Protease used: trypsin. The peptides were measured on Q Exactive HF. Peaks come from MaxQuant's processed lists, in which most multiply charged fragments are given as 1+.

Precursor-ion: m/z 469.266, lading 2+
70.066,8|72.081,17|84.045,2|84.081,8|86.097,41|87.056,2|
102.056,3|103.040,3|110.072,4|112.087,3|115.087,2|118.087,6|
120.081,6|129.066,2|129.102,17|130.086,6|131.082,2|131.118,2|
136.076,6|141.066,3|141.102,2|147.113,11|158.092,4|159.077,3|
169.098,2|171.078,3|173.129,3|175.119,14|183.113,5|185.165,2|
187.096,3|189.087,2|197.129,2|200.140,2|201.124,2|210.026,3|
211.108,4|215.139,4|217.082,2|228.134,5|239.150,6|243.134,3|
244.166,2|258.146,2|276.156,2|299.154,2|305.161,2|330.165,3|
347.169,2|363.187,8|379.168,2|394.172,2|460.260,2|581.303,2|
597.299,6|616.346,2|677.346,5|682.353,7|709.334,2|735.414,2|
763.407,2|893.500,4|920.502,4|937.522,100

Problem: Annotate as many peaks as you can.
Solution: y1 +R 175.119, y5 581.303, y6 +T 682.353, b5^2+ 258.146, b6 +T 616.346, b7 +F 763.407, y1-NH3 158.092, y2-NH3 305.161, b2-NH3 239.150, a7 735.414, precursor-H2O^2+ 460.260, precursor 937.522, imm. V 72.081, imm. R-NH3 112.087, imm. F 120.081

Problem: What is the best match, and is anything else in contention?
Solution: VRTSATFR
P(correct): 99%

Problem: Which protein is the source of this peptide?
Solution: Large ribosomal subunit protein uL23 (RPL25, P04456, Saccharomyces cerevisiae), residues 26 to 33.

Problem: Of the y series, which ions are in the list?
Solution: y1, y5 and y6.

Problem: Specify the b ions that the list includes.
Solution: b5, b6 and b7.